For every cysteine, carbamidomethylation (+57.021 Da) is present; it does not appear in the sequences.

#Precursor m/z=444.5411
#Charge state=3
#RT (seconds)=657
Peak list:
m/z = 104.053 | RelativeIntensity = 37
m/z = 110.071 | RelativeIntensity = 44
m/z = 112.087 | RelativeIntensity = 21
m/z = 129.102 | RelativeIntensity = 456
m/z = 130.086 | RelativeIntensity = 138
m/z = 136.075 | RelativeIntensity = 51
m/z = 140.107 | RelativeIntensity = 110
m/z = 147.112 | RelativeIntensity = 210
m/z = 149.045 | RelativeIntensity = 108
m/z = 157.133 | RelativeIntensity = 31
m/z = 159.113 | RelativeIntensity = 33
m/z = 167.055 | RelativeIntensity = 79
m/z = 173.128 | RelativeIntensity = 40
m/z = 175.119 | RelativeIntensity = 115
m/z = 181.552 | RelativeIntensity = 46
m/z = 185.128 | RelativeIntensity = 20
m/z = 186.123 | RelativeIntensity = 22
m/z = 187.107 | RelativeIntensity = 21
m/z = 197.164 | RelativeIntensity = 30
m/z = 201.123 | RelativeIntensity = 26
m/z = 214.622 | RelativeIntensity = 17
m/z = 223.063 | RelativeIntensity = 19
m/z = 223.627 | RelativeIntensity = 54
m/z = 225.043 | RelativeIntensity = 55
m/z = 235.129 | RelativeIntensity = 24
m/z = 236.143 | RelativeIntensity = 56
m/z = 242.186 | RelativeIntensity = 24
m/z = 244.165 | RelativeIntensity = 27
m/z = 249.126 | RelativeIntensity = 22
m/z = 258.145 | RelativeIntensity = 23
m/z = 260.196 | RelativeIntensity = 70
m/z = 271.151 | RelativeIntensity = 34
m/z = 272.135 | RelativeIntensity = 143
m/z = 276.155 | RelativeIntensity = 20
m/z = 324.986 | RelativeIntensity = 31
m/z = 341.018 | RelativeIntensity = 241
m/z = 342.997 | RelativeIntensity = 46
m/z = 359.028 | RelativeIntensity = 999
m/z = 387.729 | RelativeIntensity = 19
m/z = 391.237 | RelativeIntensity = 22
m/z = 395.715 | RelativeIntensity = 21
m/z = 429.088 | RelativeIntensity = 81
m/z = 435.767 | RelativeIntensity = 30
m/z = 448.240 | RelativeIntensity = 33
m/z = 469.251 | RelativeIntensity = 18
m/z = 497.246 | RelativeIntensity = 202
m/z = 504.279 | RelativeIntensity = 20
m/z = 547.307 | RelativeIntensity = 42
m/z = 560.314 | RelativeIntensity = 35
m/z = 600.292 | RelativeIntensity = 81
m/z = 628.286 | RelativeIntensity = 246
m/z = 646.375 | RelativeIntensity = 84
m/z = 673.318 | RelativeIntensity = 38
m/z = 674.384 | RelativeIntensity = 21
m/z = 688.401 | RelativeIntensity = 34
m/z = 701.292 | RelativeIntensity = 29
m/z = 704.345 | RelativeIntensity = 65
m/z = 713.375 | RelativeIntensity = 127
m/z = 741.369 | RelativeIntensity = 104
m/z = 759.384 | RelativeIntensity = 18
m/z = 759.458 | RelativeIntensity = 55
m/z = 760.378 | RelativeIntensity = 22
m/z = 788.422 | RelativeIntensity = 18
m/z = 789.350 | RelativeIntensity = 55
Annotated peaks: imm. R-17 112.087, imm. Y 136.075, y1 175.119, b3^2+ 214.622, b2 272.135, y7 789.350
Best match: RDRDGYSYGSR
How sure: probable
Formula: C54H82N20O20
Error: +0.0 ppm
Explained intensity: 8%
Bonds covered: 4 of 10
Protein match: Serine/arginine-rich splicing factor 6 (SRSF6, Q13247)
Protein's organism: Homo sapiens
Neutral mass: 1330.601 Da
Order taken from the database: R1-D2, G5-S10

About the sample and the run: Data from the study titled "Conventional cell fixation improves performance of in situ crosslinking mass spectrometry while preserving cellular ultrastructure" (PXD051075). Species listed for the study: Escherichia coli and Homo sapiens. Conditions of this sample: strain: A549; material: cells; treatment: 4% formaldehyde fixation; dose: 1 mM labeling reagent; time: 30 min labeling; medium: Ham's F-12K with 10% FBS. The digest was prepared with trypsin. Setup: Orbitrap Eclipse, HCD.